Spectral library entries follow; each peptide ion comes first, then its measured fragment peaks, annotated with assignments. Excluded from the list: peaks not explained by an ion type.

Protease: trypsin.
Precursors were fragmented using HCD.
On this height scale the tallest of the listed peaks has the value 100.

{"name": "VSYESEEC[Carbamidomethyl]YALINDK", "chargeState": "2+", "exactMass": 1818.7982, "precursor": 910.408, "mz_array": [129.102, 130.086, 136.076, 147.113, 159.113, 187.108, 223.108, 251.102, 262.139, 265.119, 293.113, 332.161, 359.157, 376.183, 380.145, 479.215, 489.267, 602.351, 673.392, 836.450, 996.485, 1107.510, 1125.517, 1254.557, 1341.594, 1470.628], "intensity_array": [11, 8, 100, 15, 11, 14, 16, 14, 15, 15, 25, 31, 10, 56, 19, 6, 44, 29, 24, 11, 25, 7, 28, 18, 48, 15], "ion": ["y1-18", "y1-17", "imm Y", "y1", "a2", "b2", "internal-SY-28", "internal-SY", "y2", "internal-YE-28", "internal-YE", "b3-18", "y3-17", "y3", "internal-SYE", "b4", "y4", "y5", "y6", "y7", "y8", "y9-18", "y9", "y10", "y11", "y12"]}
Match probability: 99%

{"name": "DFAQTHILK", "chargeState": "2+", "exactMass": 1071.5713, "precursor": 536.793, "mz_array": [101.072, 110.072, 120.081, 129.103, 130.087, 147.113, 223.156, 235.108, 239.115, 251.151, 260.197, 263.104, 334.141, 352.202, 373.283, 405.746, 438.213, 510.337, 611.390, 721.434, 722.421, 739.451, 810.486], "intensity_array": [7, 31, 37, 29, 26, 35, 12, 100, 9, 12, 14, 32, 7, 9, 6, 7, 7, 9, 15, 6, 8, 14, 37], "ion": ["imm Q", "imm H", "imm F", "y1-18", "y1-17", "y1", "internal-HI-28", "a2", "internal-TH", "internal-HI", "y2", "b2", "b3", "internal-THI", "y3", "y7^2", "internal-AQTH", "y4", "y5", "y6-18", "y6-17", "y6", "y7"]}
Match probability: 99%